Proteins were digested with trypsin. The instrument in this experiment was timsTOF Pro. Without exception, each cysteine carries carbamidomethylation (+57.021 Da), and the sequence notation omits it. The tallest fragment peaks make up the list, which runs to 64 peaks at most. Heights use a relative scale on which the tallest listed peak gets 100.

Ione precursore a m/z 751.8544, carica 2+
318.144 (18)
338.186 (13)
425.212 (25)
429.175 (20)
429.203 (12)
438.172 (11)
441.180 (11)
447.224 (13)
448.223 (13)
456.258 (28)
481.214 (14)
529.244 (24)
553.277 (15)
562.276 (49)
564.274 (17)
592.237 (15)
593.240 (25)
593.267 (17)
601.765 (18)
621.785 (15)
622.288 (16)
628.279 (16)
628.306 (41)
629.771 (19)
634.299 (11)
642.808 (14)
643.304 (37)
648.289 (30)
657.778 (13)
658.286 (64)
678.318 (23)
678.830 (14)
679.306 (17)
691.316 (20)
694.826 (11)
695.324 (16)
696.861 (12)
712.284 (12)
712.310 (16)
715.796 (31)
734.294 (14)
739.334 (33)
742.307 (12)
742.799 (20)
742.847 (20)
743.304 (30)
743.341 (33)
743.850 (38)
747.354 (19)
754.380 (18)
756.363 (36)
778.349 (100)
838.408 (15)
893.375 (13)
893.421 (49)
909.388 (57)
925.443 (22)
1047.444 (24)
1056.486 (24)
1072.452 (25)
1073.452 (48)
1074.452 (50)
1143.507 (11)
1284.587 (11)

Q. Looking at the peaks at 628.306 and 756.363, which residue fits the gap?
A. The gap comes to 128.057. The residue that fits is glutamine (Q), residue mass 128.059.

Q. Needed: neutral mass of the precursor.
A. 1501.694 Da, which is the difference m/z − 1.00728 multiplied by 2.

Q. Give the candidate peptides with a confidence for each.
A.
* FAVEYHQGDHATK | very high

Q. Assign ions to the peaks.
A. 893.421 (y(8)) | 628.306 (y(6)) | 756.363 (y(7)) | 739.334 (y(7)-17) | 743.341 (prec-17(2+)) | 456.258 (y(4)) | 1047.444 (b(9)) | 1056.486 (y(9)) | 529.244 (internal-VEYH) | 678.318 (y(12)(2+)) | 742.847 (prec-18(2+)) | 747.354 (b(6)) | 593.267 (y(10)(2+)) | 628.279 (b(11)(2+)) | 553.277 (y(5)-18) | 642.808 (y(11)(2+)) | 447.224 (b(4)) | 429.203 (b(7)-18(2+)) | 438.172 (internal-HQGD) | 1284.587 (y(11))

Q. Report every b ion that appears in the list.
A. b4, b6, b9 and b11.

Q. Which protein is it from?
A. ubiquitinyl hydrolase 1 (EDS130_LOCUS12050, A0A814CT64, Adineta ricciae), residues 646 to 658 (other genes whose proteins hold it: 1).

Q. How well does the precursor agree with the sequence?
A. Error in ppm: -0.5 (calculated m/z 751.8548).

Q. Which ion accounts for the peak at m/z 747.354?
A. The identity of the m/z 747.354 peak is b(6): the first 6 residues (FAVEYH), charge 1+.